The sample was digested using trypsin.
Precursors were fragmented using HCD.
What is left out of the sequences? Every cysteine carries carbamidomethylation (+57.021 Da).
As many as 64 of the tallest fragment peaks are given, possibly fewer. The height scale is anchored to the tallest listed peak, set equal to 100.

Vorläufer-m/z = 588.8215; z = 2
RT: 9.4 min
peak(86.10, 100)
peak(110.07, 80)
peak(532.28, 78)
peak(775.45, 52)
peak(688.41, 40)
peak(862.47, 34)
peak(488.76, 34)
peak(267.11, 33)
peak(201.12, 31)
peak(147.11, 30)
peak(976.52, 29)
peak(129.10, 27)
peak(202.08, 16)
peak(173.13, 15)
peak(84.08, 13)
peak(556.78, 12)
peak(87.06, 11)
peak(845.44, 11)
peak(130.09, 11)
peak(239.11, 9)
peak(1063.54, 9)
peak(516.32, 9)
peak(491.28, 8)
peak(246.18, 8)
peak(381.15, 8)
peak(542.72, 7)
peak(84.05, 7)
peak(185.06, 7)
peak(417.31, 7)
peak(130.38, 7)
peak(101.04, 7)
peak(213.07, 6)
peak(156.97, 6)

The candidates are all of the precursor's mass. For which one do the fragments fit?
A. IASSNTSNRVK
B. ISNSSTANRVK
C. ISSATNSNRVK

B, peptide ISNSSTANRVK. Count of matched b and y ions: 5 for A, 11 for B and 8 for C.

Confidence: 99%
Peak annotations: y1 = 147.11, y2 = 246.18, y4 = 516.32, y6 = 688.41, y7 = 775.45, y8 = 862.47, y9 = 976.52, y9²⁺ = 488.76, y10 = 1063.54, y10²⁺ = 532.28, b2 = 201.12, y1-H2O = 129.10, y1-NH3 = 130.09, y8-NH3 = 845.44, a2 = 173.13, internal SN = 202.08, imm. K-NH3 = 84.08, imm. L/I = 86.10, imm. N = 87.06